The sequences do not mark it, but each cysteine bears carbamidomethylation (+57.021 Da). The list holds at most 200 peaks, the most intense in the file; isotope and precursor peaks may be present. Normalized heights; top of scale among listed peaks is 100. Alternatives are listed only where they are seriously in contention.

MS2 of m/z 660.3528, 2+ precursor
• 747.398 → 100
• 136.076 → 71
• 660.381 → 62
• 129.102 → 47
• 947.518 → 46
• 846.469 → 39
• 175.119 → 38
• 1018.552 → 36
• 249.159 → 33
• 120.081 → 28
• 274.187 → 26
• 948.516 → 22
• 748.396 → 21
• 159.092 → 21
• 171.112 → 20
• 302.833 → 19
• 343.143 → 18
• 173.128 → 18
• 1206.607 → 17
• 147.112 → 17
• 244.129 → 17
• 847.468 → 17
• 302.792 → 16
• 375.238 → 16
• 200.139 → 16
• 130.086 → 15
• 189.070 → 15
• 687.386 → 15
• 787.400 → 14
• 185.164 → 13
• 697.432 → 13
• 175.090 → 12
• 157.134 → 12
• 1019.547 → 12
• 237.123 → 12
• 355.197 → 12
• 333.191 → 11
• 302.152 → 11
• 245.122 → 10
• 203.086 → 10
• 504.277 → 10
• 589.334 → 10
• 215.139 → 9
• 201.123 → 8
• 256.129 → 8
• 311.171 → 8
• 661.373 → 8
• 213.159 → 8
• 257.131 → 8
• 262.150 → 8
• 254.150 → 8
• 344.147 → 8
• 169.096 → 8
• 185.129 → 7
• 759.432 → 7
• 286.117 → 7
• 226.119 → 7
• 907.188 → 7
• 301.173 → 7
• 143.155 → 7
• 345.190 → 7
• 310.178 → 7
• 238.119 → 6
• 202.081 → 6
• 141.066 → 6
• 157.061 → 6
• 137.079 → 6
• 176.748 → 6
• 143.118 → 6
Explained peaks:
- y1+ +R, 175.12
- y2+ +S, 262.15
- y3+ +I, 375.24
- y4+ +E, 504.28
- y7+ +SGV, 747.40
- y8+ +V, 846.47
- y9+ +T, 947.52
- y10+ +A, 1018.55
- y12+ +GM, 1206.61
- b2+ +IG, 171.11
- b3+ +M, 302.15
- y2-NH3+, 245.12
- a2+, 143.12
- int VSG-H2O, 226.12
- int VSG, 244.13
- y7+ isotope, 748.40
- y8+ isotope, 847.47
- y9+ isotope, 948.52
- y10+ isotope, 1019.55
Ranked matches:
#1 IGMATVSGVEISR (confidence 99%)
Elemental formula: C55H98N16O19S; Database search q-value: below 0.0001; Source protein: Ribosome-binding factor A (rbfA, B4F2C0); Residues: 32-44; Species: Proteus mirabilis

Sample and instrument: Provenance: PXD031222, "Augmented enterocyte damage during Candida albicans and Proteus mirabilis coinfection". Organisms in this study: Candida albicans and Proteus mirabilis HI4320. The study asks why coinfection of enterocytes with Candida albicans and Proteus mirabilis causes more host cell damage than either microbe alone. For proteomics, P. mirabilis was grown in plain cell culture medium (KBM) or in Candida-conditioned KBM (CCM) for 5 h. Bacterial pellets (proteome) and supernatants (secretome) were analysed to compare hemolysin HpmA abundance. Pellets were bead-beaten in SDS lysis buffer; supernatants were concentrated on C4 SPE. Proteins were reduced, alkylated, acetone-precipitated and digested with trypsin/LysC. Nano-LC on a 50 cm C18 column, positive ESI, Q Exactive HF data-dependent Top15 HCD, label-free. Conditions of this sample: strain: HI4320; medium: KBM cell culture medium; treatment: none (unconditioned medium); time: 5 h. Peptides were generated by digestion with trypsin. The data come from Q Exactive HF.